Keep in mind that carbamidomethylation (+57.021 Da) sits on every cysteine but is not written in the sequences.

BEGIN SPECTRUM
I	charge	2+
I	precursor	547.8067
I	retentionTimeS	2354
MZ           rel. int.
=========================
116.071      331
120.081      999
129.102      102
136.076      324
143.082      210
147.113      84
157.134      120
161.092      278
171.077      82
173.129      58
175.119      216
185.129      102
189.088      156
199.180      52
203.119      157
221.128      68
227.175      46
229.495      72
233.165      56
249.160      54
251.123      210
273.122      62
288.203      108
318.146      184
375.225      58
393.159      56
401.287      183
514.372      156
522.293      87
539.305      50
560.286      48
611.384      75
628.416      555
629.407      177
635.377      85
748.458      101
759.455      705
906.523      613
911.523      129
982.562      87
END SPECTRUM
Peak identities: 120.081 immonium F, 161.092 a2, 171.077 b2-H2O, 175.119 y1, 189.088 b2, 199.180 int LL-CO, 227.175 int LL, 288.203 y2, 318.146 b3-H2O, 393.159 int FMN, 401.287 y3, 514.372 y4, 611.384 y5-NH3, 628.416 y5, 759.455 y6, 906.523 y7
Rank 1: STFMNLLLR
Confidence: 0.99
Elemental formula: C49H83N13O13S
Theoretical neutral mass: 1093.5954 Da
Bonds covered: 7 of 8
Precursor neutral mass: 1093.599 Da
Order not shown by the fragments: S1-T2
Probable co-eluting peptide: IAYLIFLDK, charge 2, m/z 548.33; its peaks: 147.113 y1, 185.129 b2, 375.225 y3, 522.293 y4, 635.377 y5, 748.458 y6, 911.523 y7, 982.562 y8

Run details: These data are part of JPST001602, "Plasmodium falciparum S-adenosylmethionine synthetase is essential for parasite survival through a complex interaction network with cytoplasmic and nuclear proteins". Sample details: organism: Plasmodium falciparum; strain: NF54; extract: streptavidin pull-down of biotinylated proteins; method: nanoLC-MS/MS Orbitrap Exploris 480 DDA positive mode. enzyme=trypsin. The method of fragmentation was HCD.